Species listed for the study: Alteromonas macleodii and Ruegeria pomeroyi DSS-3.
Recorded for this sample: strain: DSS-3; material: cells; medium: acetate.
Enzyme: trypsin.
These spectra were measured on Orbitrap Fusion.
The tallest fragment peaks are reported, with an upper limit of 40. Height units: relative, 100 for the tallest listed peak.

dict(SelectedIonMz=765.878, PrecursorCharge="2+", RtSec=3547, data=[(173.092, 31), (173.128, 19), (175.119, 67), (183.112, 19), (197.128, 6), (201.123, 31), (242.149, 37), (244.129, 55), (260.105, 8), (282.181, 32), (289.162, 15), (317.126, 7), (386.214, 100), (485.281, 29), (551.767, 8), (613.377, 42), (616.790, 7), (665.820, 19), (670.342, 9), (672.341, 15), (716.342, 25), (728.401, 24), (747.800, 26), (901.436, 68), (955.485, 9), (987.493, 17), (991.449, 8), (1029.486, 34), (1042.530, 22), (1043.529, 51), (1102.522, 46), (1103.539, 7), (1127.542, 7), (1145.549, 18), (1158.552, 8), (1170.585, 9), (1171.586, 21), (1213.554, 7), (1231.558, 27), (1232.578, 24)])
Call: VTVEDC[+57.0215]VDKVPNR
Est. probability: 90%
Modifications: carbamidomethylation on C6
Molecular formula: C63H107N19O23S
Theoretical neutral mass: 1529.7508 Da
Matched intensity: 61%
Cleavages seen: 11 of 12
Precursor neutral mass: 1529.741 Da
Order not shown by the fragments: C6-V7
Matched peaks:
- a2, 173.128
- y1, 175.119
- b2-H2O, 183.112
- internal VP, 197.128
- b2, 201.123
- internal DK, 244.129
- internal C[+57.0215]V, 260.105
- b3-H2O, 282.181
- y2, 289.162
- y3, 386.214
- y4, 485.281
- y9++, 551.767
- y5, 613.377
- y11++, 665.820
- y12++, 716.342
- y6, 728.401
- y8, 987.493
- y9, 1102.522
- b10-H2O, 1127.542
- b10, 1145.549
- y10-H2O, 1213.554
- y10, 1231.558